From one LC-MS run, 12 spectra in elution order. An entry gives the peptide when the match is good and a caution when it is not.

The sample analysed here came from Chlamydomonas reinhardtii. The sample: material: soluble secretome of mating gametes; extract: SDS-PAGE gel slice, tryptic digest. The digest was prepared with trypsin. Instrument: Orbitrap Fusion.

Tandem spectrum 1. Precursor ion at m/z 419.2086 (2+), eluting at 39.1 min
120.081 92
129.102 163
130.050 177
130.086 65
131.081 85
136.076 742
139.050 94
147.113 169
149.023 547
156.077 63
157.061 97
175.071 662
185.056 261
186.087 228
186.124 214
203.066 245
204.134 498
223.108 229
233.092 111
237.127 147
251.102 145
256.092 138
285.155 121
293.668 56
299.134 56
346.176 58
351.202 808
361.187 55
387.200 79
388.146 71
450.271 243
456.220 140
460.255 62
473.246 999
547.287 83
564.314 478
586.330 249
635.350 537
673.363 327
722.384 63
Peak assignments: none
ID: not identified

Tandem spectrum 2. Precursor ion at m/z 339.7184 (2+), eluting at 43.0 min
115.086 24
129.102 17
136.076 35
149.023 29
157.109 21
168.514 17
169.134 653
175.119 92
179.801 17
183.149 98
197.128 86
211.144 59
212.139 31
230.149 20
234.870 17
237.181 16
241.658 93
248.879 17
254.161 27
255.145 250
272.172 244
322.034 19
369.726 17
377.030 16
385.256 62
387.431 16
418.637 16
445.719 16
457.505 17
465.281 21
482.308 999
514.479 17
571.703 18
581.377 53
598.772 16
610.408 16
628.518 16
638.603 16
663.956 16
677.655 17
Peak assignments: none
ID: unknown

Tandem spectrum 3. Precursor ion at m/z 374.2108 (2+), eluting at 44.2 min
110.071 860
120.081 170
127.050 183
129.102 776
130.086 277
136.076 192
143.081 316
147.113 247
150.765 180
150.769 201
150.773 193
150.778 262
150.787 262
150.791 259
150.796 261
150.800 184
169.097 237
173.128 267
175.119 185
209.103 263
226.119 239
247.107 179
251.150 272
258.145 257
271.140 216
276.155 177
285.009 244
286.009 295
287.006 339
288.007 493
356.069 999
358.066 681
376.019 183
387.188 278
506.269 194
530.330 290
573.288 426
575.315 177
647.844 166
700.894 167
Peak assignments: none
ID: unidentified

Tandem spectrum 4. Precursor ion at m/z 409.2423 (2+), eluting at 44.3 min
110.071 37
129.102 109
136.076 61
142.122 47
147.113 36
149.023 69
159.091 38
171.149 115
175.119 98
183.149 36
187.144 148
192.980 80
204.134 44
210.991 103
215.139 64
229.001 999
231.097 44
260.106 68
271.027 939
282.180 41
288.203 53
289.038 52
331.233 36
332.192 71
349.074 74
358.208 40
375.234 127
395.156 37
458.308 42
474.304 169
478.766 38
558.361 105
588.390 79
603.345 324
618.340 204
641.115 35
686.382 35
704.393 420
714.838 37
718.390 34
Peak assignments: 175.119 [y1 +R]; 288.203 [y2 +I]; 375.234 [y3 +S]; 474.304 [y4 +V]; 603.345 [y5 +E]; 704.393 [y6 +T]; 215.139 [b2 +IT]; 358.208 [y3-NH3]; 686.382 [y6-H2O]; 187.144 [a2]
ID: ITEVSIR
Certainty: near certain
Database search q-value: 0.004
Source protein: D-3-phosphoglycerate dehydrogenase (CHLRE_07g344600v5, A0A2K3DKT2)
Protein's organism: Chlamydomonas reinhardtii
Order not fixed by the main ion series: none

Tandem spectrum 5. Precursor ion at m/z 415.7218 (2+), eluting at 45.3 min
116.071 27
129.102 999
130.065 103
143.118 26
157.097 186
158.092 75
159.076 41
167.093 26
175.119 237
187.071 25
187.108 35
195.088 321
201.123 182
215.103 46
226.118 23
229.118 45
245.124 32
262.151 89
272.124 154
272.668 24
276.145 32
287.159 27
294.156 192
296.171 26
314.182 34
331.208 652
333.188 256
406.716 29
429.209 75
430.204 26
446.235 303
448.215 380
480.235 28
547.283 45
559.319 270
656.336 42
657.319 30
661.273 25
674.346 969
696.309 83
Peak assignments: 175.119 [y1 +R]; 559.319 [y5]; 674.346 [y6 +D]; 157.097 [b2 +GV]; 272.124 [b3 +D]; 158.092 [y1-NH3]; 657.319 [y6-NH3]; 129.102 [a2]; 406.716 [precursor-H2O^2]; 159.076 [internal-GE-CO]; 187.071 [internal-GE]; 187.108 [internal-VD-CO]; 201.123 [internal-EV-CO]; 215.103 [internal-VD]; 229.118 [internal-EV]
ID: GVDGEVVR
Certainty: long shot

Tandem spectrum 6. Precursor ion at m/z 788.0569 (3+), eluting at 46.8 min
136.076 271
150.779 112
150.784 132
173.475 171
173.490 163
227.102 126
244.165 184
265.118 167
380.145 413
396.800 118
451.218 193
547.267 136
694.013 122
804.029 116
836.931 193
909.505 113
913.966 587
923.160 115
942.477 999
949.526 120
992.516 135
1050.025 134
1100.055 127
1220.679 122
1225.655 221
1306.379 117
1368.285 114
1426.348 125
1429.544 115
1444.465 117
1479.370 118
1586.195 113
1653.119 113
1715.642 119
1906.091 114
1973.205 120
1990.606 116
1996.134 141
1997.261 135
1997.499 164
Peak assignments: none
ID: no reliable match

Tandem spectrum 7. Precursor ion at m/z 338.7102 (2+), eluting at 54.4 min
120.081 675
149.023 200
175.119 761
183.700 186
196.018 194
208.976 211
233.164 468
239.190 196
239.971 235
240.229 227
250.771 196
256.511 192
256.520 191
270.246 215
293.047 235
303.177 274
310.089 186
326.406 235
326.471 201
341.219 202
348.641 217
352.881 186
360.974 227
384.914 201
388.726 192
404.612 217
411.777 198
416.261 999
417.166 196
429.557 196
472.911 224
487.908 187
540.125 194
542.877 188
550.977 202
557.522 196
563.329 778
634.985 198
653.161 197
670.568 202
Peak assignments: none
ID: not identified

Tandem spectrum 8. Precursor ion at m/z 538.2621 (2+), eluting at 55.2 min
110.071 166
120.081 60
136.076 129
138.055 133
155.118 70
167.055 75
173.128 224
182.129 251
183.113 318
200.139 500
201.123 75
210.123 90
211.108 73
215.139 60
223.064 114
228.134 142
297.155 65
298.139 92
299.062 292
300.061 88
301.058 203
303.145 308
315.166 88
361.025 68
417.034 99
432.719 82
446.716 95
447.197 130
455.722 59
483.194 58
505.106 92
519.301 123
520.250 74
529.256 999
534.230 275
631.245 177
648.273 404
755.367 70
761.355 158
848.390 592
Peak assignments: none
ID: none found

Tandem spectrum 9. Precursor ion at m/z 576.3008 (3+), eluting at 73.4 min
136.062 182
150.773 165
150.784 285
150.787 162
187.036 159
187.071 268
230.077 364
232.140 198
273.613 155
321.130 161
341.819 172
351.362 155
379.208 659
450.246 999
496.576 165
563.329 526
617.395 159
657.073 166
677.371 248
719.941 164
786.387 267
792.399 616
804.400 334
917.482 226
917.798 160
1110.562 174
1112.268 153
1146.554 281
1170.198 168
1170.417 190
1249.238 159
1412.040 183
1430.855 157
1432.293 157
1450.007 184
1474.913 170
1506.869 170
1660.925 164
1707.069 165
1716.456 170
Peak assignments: none
ID: unknown

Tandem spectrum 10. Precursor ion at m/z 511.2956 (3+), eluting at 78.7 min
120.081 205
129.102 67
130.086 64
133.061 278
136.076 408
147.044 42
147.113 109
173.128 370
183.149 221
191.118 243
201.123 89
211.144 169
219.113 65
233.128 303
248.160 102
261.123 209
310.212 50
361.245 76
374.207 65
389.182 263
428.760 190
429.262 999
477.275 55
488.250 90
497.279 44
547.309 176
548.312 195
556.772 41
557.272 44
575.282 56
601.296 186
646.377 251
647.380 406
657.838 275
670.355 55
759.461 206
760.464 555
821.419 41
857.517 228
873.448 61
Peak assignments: none
ID: unidentified

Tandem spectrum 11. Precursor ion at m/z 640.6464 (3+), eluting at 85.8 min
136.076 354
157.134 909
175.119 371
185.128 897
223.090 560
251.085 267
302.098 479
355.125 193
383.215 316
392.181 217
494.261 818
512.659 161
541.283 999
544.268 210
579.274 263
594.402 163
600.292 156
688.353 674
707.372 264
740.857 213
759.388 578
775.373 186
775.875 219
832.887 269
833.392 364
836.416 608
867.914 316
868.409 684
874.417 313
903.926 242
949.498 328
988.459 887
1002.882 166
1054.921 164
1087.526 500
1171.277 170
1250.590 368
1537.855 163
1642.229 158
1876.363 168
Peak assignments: none
ID: no reliable match

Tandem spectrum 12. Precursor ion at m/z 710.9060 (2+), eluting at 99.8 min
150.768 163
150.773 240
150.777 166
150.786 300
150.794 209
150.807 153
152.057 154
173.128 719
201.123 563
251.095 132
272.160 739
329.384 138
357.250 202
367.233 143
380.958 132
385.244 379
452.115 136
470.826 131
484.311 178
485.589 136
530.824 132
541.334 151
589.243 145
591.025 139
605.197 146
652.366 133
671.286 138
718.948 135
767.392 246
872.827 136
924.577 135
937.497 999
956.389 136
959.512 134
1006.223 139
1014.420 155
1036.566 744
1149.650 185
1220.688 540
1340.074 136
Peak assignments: none
ID: ARIVGLSTERYR
Certainty: long shot